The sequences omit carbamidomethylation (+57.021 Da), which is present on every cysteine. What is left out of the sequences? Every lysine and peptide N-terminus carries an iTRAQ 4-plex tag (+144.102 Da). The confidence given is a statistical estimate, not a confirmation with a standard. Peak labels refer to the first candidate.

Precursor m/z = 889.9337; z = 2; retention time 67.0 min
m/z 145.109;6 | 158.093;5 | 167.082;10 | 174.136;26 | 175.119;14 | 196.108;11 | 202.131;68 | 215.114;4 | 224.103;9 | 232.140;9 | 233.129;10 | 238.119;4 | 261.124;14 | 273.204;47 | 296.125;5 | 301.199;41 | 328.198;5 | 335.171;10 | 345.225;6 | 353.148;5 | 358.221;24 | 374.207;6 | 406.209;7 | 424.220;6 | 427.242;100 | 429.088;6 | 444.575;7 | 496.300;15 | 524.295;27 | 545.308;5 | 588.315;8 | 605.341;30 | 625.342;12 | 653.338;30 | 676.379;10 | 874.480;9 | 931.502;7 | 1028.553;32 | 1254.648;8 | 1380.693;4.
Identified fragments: 175.119 y1+ | 232.140 y2+ | 345.225 y3+ | 605.341 y5+ | 676.379 y6+ | 874.480 y8+ | 931.502 y9+ | 1028.553 y10+ | 1254.648 y12+ | 202.131 b1+ | 301.199 b2+ | 358.221 b3+ | 158.093 y1-NH3+ | 215.114 y2-NH3+ | 328.198 y3-NH3+ | 588.315 y5-NH3+ | 1380.693 y14-H3PO4+ | 427.242 b4-H3PO4+ | 524.295 b5-H3PO4+ | 653.338 b6-H3PO4+ | 174.136 a1+ | 273.204 a2+ | 233.129 PY-CO internal | 261.124 PY internal | 374.207 PYL internal | 424.220 PGPTA internal | 145.109 whole tag
Likeliest peptide: GVGS(ph)PEPGPTAPYLGR
Conf.: 99%
Modifications: phosphorylation on S4
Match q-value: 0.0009
Residues whose order the peaks leave open: P5-E6, P9-T10, P12-Y13

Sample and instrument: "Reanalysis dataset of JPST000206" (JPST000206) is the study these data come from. The sample under study is from Homo sapiens. The sample: strain: HCT116; material: cells; extract: IMAC phosphopeptide enrichment; itraq mix: metastatic clone (116, 117) and non-metastatic parent clone (114, 115). Proteins were cut into peptides with trypsin. The instrument was LTQ Orbitrap Velos.